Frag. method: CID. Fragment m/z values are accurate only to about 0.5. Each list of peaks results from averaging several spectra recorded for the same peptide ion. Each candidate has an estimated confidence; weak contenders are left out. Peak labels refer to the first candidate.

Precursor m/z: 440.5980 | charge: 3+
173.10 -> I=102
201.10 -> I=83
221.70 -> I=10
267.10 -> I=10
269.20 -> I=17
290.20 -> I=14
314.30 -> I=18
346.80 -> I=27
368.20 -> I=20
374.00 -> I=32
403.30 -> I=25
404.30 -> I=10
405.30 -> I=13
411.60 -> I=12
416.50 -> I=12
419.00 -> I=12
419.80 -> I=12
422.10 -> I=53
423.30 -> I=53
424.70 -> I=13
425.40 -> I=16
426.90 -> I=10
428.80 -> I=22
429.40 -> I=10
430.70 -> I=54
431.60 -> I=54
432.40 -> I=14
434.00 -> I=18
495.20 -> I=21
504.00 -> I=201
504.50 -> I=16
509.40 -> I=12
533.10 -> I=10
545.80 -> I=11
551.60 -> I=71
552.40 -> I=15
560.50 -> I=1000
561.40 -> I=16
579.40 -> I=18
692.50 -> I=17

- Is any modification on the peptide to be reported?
  No.

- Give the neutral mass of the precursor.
  Computed: 1318.772 Da. Method: (m/z − 1.00728) × 3.

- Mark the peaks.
  173.10 is a2 or y3++; 201.10 is b2; 346.80 is y6++; 374.00 is y10+++; 403.30 is y7++; 504.00 is y9++; 551.60 is y10-H2O++; 560.50 is y10++

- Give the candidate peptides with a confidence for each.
  SLLNSIIHPAVR
How sure: 99%

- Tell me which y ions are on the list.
  y6, y7, y9 and y10.

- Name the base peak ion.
  That peak, m/z 560.50, is y10++: the last 10 residues (LNSIIHPAVR), charge 2+.

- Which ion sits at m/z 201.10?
  Assignment for m/z 201.10: b2, i.e. the first 2 residues (SL), charge 1+.

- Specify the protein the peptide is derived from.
  Uncharacterized protein C14G10.01 (SPCC14G10.01, O74414), residues 82 to 93.